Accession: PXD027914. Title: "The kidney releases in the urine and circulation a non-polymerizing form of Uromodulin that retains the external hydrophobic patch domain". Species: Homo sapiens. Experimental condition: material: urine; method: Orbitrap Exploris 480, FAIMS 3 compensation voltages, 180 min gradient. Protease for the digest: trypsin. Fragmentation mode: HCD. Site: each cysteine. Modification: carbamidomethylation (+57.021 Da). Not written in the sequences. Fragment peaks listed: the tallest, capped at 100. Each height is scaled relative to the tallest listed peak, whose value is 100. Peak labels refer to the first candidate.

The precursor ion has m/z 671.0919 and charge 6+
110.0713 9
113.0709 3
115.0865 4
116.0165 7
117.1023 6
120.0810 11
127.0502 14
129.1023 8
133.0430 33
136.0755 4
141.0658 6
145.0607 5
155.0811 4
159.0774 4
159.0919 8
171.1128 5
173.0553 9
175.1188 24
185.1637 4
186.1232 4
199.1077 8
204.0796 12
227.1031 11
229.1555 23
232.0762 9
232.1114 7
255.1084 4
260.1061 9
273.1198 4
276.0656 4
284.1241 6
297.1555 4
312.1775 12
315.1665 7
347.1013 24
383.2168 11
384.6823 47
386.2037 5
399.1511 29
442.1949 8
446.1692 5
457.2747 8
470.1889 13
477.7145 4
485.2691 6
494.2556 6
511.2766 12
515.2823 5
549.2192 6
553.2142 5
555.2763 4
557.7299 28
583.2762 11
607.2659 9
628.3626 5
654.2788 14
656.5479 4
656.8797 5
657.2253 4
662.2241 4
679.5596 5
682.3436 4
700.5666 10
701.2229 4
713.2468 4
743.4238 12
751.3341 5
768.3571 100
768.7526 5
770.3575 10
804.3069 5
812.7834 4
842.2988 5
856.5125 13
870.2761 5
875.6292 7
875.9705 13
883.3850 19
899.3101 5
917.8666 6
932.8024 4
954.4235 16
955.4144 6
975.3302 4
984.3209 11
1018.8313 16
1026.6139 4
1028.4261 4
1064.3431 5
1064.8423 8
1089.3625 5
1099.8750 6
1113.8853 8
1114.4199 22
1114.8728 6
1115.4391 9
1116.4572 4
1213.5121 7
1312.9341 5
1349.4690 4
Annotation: y1 +R at 175.12, y2 +H at 312.18, y3 +A at 383.22, y4 +Q at 511.28, y6 +PC at 768.36, y6^2+ at 384.68, y7 +D at 883.39, y7^2+ at 442.19, y8 +A at 954.42, y8^2+ at 477.71, y9^2+ +C at 557.73, y10 +V at 1213.51, y10^2+ at 607.27, b2 +GD at 173.06, b5 +GWH at 553.21, b6 +C at 713.25, b7 +E at 842.30, b9 +CS at 1089.36, b18^2+ at 984.32, b19^2+ +C at 1064.34, b20^2+ +V at 1113.89, b24^2+ at 1312.93, y4-17 at 494.26, y5-17 at 654.28, y6-17 at 751.33, y9-17^2+ at 549.22, b18-18^2+ at 975.33, a2 at 145.06, internal PG at 155.08, internal GL at 171.11, internal PE-28 at 199.11, internal CA-28 at 204.08, internal PE at 227.10, internal CA at 232.08, internal CV-28 at 232.11, internal CV at 260.11, internal PEG at 284.12, internal CAD at 347.10, internal PEGD at 399.15, internal VCAD at 446.17, internal PEGDA at 470.19, internal PEGDAL at 583.28, imm(H) at 110.07, imm(C(cam)) at 133.04, imm(W) at 159.09, b19^2+ isotope at 1064.84
Best match: GDGWHCECSPGSCGPGLDCVPEGDALVCADPCQAHR + a calcium ion in place of two protons (+37.947 Da) (site open) (0.90)